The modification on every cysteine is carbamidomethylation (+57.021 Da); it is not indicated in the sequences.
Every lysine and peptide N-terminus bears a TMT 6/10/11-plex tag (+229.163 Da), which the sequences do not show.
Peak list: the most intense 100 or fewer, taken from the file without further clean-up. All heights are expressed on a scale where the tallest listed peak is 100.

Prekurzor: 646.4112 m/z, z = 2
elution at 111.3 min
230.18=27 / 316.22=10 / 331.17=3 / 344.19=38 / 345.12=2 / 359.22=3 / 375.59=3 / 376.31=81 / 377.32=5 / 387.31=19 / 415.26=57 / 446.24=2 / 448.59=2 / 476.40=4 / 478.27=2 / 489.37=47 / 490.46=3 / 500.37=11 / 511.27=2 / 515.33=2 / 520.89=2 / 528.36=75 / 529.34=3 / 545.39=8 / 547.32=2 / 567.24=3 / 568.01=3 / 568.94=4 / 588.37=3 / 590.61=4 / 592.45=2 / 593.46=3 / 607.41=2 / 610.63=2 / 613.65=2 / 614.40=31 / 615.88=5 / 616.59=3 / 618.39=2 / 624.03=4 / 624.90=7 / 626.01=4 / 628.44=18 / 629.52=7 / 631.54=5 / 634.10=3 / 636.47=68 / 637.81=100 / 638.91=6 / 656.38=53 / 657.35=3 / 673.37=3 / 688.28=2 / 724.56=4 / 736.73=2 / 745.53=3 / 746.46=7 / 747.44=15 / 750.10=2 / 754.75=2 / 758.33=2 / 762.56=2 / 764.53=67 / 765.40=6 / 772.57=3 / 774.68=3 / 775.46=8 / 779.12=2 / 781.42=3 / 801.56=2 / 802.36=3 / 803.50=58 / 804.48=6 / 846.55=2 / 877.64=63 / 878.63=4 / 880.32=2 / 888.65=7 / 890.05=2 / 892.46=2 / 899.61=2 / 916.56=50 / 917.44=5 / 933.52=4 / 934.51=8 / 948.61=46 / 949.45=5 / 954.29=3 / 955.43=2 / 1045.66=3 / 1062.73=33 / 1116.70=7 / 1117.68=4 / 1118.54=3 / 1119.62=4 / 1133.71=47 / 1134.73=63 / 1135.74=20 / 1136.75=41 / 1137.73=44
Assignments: 637.81 -> prec-H2O++, 376.31 -> y_1, 528.36 -> b_3, 636.47 -> y_3, 764.53 -> y_4, 877.64 -> y_5, 803.50 -> b_5, 415.26 -> b_2, 656.38 -> b_4, 916.56 -> b_6, 489.37 -> y_2, 948.61 -> y_6, 344.19 -> b_1, 387.31 -> a_2, 628.44 -> a_4, 747.44 -> y_4-NH3, 500.37 -> a_3, 316.22 -> a_1, 775.46 -> a_5, 746.46 -> y_4-H2O, 804.48 -> b_5 isotope, 765.40 -> y_4 isotope, 917.44 -> b_6 isotope, 377.32 -> y_1 isotope, 949.45 -> y_6 isotope, 878.63 -> y_5 isotope, 490.46 -> y_2 isotope, 657.35 -> b_4 isotope, 529.34 -> b_3 isotope, 618.39 -> y_3-H2O, 899.61 -> b_6-NH3
Match: NALQFIK
Estimated confidence: 99%
Mods: only the fixed ones
Formula: C55[13C]8H104N12[15N]2O14
Calculated monoisotopic mass: 1290.8066 Da
Backbone bonds with an ion: 6 of 6
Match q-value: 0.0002
Taxon: Homo sapiens
Measured neutral mass: 1290.808 Da
Residues the ladder does not order: none

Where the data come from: The sample is from Homo sapiens. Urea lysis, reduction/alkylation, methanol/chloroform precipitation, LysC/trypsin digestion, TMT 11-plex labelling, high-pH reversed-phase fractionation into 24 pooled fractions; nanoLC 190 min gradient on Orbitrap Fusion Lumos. Recorded for this sample: run type: fraction series; strain: Jurkat; material: cells; health: T-cell acute lymphoblastic leukemia cell line; time: 4 hours; tmt channels: vehicle (DMSO) x3, ALV1 1 µM, ALV2 1 µM; fraction: 9. Protease used: trypsin. Setup: Orbitrap Fusion Lumos, CID. Fragment masses are of low resolution, good to about 0.5 m/z.